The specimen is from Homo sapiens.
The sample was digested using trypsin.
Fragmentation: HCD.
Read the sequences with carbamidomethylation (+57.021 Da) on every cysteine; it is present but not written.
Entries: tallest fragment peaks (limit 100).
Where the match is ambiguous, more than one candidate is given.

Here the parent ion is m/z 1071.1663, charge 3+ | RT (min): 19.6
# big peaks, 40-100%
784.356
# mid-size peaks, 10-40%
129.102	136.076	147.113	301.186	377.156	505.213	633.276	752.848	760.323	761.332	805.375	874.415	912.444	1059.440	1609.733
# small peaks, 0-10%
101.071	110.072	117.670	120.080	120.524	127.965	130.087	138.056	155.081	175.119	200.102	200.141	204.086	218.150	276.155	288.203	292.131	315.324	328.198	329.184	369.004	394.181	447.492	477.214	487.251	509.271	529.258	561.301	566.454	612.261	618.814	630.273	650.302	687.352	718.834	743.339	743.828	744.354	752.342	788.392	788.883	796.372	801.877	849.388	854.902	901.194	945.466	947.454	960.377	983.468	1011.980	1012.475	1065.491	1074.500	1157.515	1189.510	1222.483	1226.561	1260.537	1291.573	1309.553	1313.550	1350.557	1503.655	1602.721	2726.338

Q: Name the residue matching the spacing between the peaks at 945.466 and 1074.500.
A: With a residue mass of 129.043, glutamate (E) matches the gap of 129.034.

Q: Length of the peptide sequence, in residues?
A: Number of residues: 33.

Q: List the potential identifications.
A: [Gln->pyro-Glu]-QQHQQQLAEDAKDVPGGGPSSSAPAGAEADGPK (0.99)

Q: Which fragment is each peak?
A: Imm-Q 101.071; Imm-H 110.072; y1-H2O 129.102; y1-NH3 130.087; y1 147.113; internal-PG 155.081; internal-AGA 200.102; internal-AK 200.141; y3 301.186; b3 377.156; internal-QHQ 394.181; y5 487.251; b4 505.213; b5 633.276; b13-H2O^2 743.339; b13-NH3^2 743.828; y8 744.354; b13^2 752.342; b13^2+i 752.848; b6 761.332; y19-H2O^2 796.372; b14^2 801.877; y19^2 805.375; y20^2 854.902; b7 874.415; y10 912.444; b8 945.466; y11 983.468; y23^2 1011.980; p-NH3^3 1065.491; b9 1074.500; b10 1189.510; y14-H2O 1226.561; b11 1260.537; b13 1503.655; b14 1602.721; y19 1609.733

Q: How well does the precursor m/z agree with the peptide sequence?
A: Computed m/z 1071.1677, giving -1.3 ppm error.

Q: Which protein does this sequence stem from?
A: MICAL-like protein 1 (MICALL1, Q8N3F8), residues 239 to 271.